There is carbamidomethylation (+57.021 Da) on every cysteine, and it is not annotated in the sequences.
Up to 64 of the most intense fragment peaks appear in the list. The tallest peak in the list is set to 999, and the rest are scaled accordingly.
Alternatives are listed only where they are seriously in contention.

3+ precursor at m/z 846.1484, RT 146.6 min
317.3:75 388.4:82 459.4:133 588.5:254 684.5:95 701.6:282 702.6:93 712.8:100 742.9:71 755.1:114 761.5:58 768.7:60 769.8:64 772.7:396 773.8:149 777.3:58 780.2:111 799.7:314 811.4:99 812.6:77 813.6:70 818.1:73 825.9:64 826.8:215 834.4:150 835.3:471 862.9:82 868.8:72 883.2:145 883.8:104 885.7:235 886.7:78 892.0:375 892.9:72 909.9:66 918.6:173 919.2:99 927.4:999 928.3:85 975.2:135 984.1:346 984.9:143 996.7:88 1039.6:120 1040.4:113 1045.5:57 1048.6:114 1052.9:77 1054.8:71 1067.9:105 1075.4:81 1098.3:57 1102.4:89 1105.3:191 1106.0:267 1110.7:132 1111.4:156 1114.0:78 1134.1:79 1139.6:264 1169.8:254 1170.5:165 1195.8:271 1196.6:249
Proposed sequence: KVVQDQ[+0.9840]IALAINEEVLALEAAGIK [55%] or KVVQ[+0.9840]DQIALAINEEVLALEAAGIK [30%] or KVVQDQIALAIN[+0.9840]EEVLALEAAGIK [10%]
The doubt is over which residue is modified.
From protein: 5-methyltetrahydropteroyltriglutamate--homocysteine methyltransferase (metE, A6QE38)
Marked peaks (first sequence): 772.7 y8; 984.1 y19(2+); 701.6 y7; 1195.8 b23(2+) or y23-H2O(2+); 1106.0 y21(2+); 1139.6 b22(2+); 588.5 y6; 885.7 y9; 826.8 b15(2+); 918.6 b17(2+); 773.8 y8 13C; 883.2 b16(2+); 975.2 b18(2+) or y19-H2O(2+); 459.4 y5; 1110.7 b21(2+); 1039.6 b19(2+) or a10; 1067.9 b10; 712.8 b13(2+); 684.5 y7-NH3; 702.6 y7 13C; 996.7 b9; 388.4 y4; 1075.4 b20(2+); 1114.0 y11; 886.7 y9 13C; 317.3 y3; 777.3 b14(2+)

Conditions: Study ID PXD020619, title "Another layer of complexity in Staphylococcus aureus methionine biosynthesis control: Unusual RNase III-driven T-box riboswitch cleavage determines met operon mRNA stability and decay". This one is from Staphylococcus aureus subsp. aureus str. Newman. Sample details: strain: Newman; material: cells; medium: chemically defined medium without methionine; treatment: methionine addition after methionine deprivation; dose: 10 mM methionine; time: 60 min after methionine addition; method: Orbitrap Elite, label-free. Proteolysis: trypsin. The method of fragmentation was CID. Fragment masses are of low resolution, good to about 0.5 m/z.